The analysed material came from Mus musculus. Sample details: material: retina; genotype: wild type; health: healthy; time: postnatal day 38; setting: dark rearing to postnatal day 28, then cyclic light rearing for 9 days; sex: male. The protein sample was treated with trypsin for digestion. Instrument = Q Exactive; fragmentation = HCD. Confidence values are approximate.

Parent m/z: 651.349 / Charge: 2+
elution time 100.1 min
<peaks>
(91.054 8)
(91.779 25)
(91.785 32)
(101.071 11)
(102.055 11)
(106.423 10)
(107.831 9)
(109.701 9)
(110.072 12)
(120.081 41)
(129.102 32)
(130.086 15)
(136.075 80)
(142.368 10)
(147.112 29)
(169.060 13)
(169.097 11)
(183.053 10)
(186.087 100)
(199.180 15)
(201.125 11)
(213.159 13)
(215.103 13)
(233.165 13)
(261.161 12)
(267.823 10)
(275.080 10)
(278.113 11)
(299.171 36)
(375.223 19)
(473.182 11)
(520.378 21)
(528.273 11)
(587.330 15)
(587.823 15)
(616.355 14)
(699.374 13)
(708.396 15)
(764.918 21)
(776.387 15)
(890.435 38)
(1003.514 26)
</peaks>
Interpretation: ANIINC(+57.02)LQDLK
Est. probability: 99%
Runners-up: none
PTMs: carbamidomethylation on C6
Share of listed intensity explained: 41%
Protein match: Damage-control phosphatase ARMT1 (Armt1, A6H630)
Protein's organism: Mus musculus
Order taken from the database: A1-N2, L7-Q8, D9-L10
Fragment assignments: 147.11: y1, 375.22: y3, 616.36: y5, 776.39: y6, 890.44: y7, 1003.51: y8, 186.09: b2, 299.17: b3, 129.10: y1-H2O, 130.09: y1-NH3, 169.06: b2-NH3, 101.07: imm(Q)